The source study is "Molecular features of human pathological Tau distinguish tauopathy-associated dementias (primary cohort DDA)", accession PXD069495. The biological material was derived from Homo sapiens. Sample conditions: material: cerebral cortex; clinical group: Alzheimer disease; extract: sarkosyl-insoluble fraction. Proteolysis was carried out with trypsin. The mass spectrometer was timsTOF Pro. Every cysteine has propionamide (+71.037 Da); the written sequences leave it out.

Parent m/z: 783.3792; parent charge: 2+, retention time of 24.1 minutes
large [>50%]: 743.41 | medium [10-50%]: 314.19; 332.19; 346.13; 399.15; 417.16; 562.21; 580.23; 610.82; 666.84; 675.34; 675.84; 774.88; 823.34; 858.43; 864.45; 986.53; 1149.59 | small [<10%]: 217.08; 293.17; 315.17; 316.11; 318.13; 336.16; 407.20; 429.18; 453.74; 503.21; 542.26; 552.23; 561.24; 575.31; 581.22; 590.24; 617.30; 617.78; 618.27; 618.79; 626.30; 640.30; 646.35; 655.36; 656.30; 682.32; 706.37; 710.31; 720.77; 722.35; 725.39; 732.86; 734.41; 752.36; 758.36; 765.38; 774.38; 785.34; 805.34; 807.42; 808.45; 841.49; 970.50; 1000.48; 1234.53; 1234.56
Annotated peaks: y3 +QGK at 332.19; y6 +SNL at 646.35; y7 +P at 743.41; y8 +D at 858.43; y9 +K at 986.53; y10 +Y at 1149.59; y11(2+) +A at 610.82; y12(2+) +E at 675.34; y13(2+) +D at 732.86; b2 +TD at 217.08; b3 +E at 346.13; b4 +A at 417.16; b5 +Y at 580.23; b7 +KD at 823.34; b10(2+) +PSN at 561.24; b11 +L at 1234.56; b11(2+) at 617.78; b13(2+) +QG at 710.31; y3-NH3 at 315.17; y7-H2O at 725.39; y12-NH3(2+) at 666.84; b4-H2O at 399.15; b5-H2O at 562.21; b7-H2O at 805.34; b10-H2O(2+) at 552.23; a3 at 318.13; precursor-H2O(2+) at 774.38; precursor-NH3(2+) at 774.88; internal-DEA at 316.11; y12(2+) M+1 at 675.84
Rank 1: TDEAYKDPSNLQGK (firm, 99%)
Modifications: none | Theoretical neutral mass: 1564.7369 Da | Explained intensity: 70% | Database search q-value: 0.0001 | From protein: Spectrin alpha chain, non-erythrocytic 1 (SPTAN1, Q13813) | Protein's organism: Homo sapiens